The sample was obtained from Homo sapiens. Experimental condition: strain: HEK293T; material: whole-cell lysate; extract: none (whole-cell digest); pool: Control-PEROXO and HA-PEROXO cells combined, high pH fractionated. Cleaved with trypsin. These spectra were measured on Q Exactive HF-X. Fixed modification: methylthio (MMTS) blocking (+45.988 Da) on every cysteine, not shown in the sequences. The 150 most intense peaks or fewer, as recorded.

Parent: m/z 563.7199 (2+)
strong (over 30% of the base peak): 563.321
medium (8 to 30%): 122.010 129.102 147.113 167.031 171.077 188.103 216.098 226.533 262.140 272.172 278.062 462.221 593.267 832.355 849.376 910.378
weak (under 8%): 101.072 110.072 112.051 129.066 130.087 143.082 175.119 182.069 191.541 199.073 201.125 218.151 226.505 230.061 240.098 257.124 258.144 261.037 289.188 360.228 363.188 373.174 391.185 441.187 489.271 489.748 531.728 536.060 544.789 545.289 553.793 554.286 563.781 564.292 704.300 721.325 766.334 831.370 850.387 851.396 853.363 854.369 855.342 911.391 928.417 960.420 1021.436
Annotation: [(147.113, "y1"), (262.140, "y2"), (391.185, "y3"), (462.221, "y4"), (593.267, "y5"), (721.325, "y6"), (849.376, "y7"), (278.062, "b2"), (129.102, "y1-H2O"), (130.087, "y1-NH3"), (373.174, "y3-H2O"), (704.300, "y6-NH3"), (831.370, "y7-H2O"), (832.355, "y7-NH3"), (960.420, "y8-NH3"), (261.037, "b2-NH3"), (122.010, "a1"), (101.072, "immonium Q"), (850.387, "y7 isotope"), (851.396, "y7 2nd isotope")]
Possible identities:
- CQQQMAEDK, secure, 99%
Modifications: only the fixed ones
Molecular formula: C42H71N13O17S3
Error: -0.0 ppm
Matched intensity: 33%
Protein: NF-kappa-B essential modulator (IKBKG, Q9Y6K9)
Measured neutral mass: 1125.425 Da